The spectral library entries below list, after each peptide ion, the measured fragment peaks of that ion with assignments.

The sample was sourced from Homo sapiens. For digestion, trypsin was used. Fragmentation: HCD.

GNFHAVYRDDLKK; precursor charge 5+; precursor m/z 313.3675
peak 110.071 / 27 (imm(H))
peak 120.081 / 28 (imm(F))
peak 127.050 / 16
peak 129.102 / 36 (y1-H2O+)
peak 130.086 / 17 (y1-NH3+)
peak 136.076 / 7 (imm(Y))
peak 143.118 / 10
peak 147.113 / 21 (y1+)
peak 155.045 / 3 (b2-NH3+)
peak 166.061 / 5
peak 175.086 / 4
peak 186.136 / 4 (y3-NH3++)
peak 194.649 / 100 (y3++)
peak 200.071 / 4
peak 257.140 / 6 (int. FH-CO)
peak 257.198 / 4 (y2-H2O+)
peak 258.181 / 9 (y2-NH3+)
peak 260.198 / 4
peak 268.108 / 4
peak 275.207 / 38 (y2+)
peak 285.135 / 10 (int. FH)
peak 337.128 / 7
peak 340.142 / 5
peak 348.691 / 5
peak 348.942 / 4
peak 354.156 / 10
peak 358.185 / 14
peak 358.437 / 9
peak 362.445 / 5
peak 365.125 / 16
peak 368.689 / 9
peak 368.940 / 10
peak 372.944 / 8
peak 382.153 / 5
peak 387.167 / 4
peak 409.561 / 5
peak 411.183 / 5
peak 415.563 / 19 (y10+++)
peak 418.895 / 5
peak 429.198 / 19
peak 436.166 / 4
peak 453.192 / 4
peak 460.751 / 4
peak 469.258 / 23 (y7++)
peak 491.590 / 4
peak 502.736 / 8
peak 507.736 / 4
peak 518.792 / 13 (y8++)
peak 519.304 / 5
peak 521.722 / 19
peak 533.728 / 5
peak 542.729 / 15
peak 549.798 / 4
peak 550.225 / 18 (int. YRDD)
peak 551.238 / 15
peak 551.753 / 5
peak 554.311 / 8 (y9++)
peak 559.311 / 6
peak 648.358 / 5
peak 649.287 / 9
peak 650.312 / 5
peak 720.331 / 30
peak 791.424 / 6
peak 961.548 / 3
Estimated confidence: almost certain

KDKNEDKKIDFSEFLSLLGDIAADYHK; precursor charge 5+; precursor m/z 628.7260
peak 102.055 / 7 (imm(E))
peak 120.081 / 100 (imm(F))
peak 129.102 / 17 (y1-H2O+)
peak 136.076 / 10 (imm(Y))
peak 173.128 / 36 (int. LS-CO)
peak 199.181 / 9
peak 201.123 / 38 (int. LS)
peak 233.166 / 8
peak 283.144 / 17
peak 284.174 / 16 (y2+)
peak 286.140 / 18 (int. LGD)
peak 296.199 / 9 (int. LSL-H2O)
peak 311.141 / 8
peak 314.209 / 10 (int. LSL)
peak 371.234 / 6
peak 412.191 / 8
peak 447.244 / 9
peak 486.263 / 6 (b4+)
peak 495.236 / 12 (y9++)
peak 495.749 / 8
peak 511.934 / 7
peak 520.604 / 7
peak 526.597 / 14 (b13+++)
peak 526.943 / 8
peak 551.778 / 25 (y10++)
peak 562.263 / 13 (y4+)
peak 566.302 / 9
peak 575.621 / 17 (b14+++)
peak 607.835 / 7
peak 608.325 / 15 (y11++)
peak 608.838 / 8
peak 619.363 / 7
peak 633.298 / 35 (y5+)
peak 636.316 / 12
peak 636.670 / 8
peak 642.341 / 7
peak 651.837 / 25 (y12++)
peak 652.853 / 9
peak 704.337 / 54 (y6+)
peak 708.391 / 9 (y13++)
peak 730.354 / 8
peak 780.410 / 8
peak 780.887 / 12 (b13-NH3++)
peak 789.393 / 50 (b13++)
peak 817.415 / 14 (y7+)
peak 818.451 / 7
peak 848.928 / 10
peak 849.461 / 9
peak 854.428 / 10 (b14-NH3++)
peak 862.927 / 47 (b14++)
peak 863.460 / 40
peak 919.503 / 9
peak 932.446 / 16 (y8+)
peak 933.490 / 8
peak 945.580 / 13
peak 953.977 / 11 (b16-H2O++)
peak 954.483 / 18 (b16-NH3++)
peak 955.019 / 8
peak 962.990 / 16 (b16++)
peak 963.522 / 13
peak 989.508 / 61
peak 1019.570 / 9
peak 1102.602 / 23
peak 1103.555 / 12
Estimated confidence: almost certain

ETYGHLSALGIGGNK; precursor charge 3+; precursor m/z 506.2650
peak 110.072 / 9 (imm(H))
peak 120.081 / 3
peak 129.103 / 20 (y1-H2O+)
peak 130.087 / 5 (y1-NH3+)
peak 136.076 / 15 (imm(Y))
peak 140.071 / 10
peak 143.118 / 19 (int. LG-CO)
peak 147.113 / 11 (y1+)
peak 158.082 / 3
peak 167.093 / 3 (int. GH-CO)
peak 171.113 / 6 (int. LG)
peak 185.093 / 9
peak 195.089 / 6 (int. GH)
peak 203.103 / 6 (a2+)
peak 213.087 / 6 (b2-H2O+)
peak 226.119 / 11
peak 231.117 / 3
peak 244.130 / 6 (y2-NH3+)
peak 244.646 / 4 (y5++)
peak 249.124 / 3
peak 251.151 / 3 (int. HL)
peak 260.198 / 3
peak 261.156 / 8 (y2+)
peak 283.141 / 4
peak 318.178 / 10 (y3+)
peak 340.164 / 5
peak 354.177 / 5
peak 358.144 / 7
peak 375.200 / 100 (y4+)
peak 376.673 / 6
peak 377.195 / 5
peak 382.173 / 3
peak 385.678 / 3 (b7-H2O++)
peak 423.261 / 4
peak 471.234 / 3 (int. YGHL)
peak 488.284 / 21 (y5+)
peak 510.269 / 4
peak 522.332 / 3
peak 528.284 / 3 (y6-NH3+)
peak 533.805 / 6 (y11++)
peak 542.238 / 12
peak 545.306 / 100 (y6+)
peak 562.316 / 5 (y12++)
peak 570.232 / 27 (b5-H2O+)
peak 573.268 / 3
peak 636.372 / 3
peak 643.847 / 7 (y13++)
peak 655.321 / 6
peak 658.389 / 13 (y7+)
peak 683.316 / 23 (b6-H2O+)
peak 729.427 / 7 (y8+)
peak 737.419 / 5
peak 752.338 / 28
peak 770.349 / 26 (b7-H2O+)
peak 795.378 / 3
peak 813.394 / 4
peak 816.459 / 13 (y9+)
peak 823.375 / 45
peak 841.385 / 44 (b8-H2O+)
peak 859.396 / 5 (b8+)
peak 929.545 / 7 (y10+)
peak 954.470 / 7 (b9-H2O+)
peak 1011.492 / 21 (b10-H2O+)
peak 1029.507 / 3 (b10+)
Estimated confidence: almost certain